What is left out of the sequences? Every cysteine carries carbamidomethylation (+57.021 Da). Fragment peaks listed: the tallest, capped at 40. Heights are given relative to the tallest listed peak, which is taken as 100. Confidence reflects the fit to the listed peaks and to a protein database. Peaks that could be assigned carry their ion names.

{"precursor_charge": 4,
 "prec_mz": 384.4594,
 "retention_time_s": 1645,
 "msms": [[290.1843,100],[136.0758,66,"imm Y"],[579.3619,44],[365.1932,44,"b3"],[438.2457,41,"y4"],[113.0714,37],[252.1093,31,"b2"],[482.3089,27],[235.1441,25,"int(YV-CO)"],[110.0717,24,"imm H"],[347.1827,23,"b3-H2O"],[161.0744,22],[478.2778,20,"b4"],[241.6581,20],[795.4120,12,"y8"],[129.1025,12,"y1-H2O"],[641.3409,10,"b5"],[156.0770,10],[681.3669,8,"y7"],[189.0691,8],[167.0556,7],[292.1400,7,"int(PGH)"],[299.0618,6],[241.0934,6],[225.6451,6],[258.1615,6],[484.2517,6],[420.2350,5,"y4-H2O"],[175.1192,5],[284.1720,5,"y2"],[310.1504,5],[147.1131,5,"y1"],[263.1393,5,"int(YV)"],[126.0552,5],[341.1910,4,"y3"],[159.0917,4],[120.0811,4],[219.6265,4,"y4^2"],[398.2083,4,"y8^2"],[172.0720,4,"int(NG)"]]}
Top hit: HNIIYVNGSVPGHK [very strong]
Formula: C69H107N21O19
Calculated monoisotopic mass: 1533.8052 Da
Error: +2.1 ppm
Intensity explained: 52%
Protein: Large ribosomal subunit protein uL3m (MRPL3, P09001)
Protein positions: 280-293
Stretches of unproven order: H1-N2, G8-V10

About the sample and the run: The origin of the sample is Homo sapiens. Sample conditions: strain: HEK293T; medium: DMEM with 10% fetal calf serum and 2 mM glutamine; method: Q Exactive, HCD, label-free. Protease used: trypsin. Fragmented by HCD.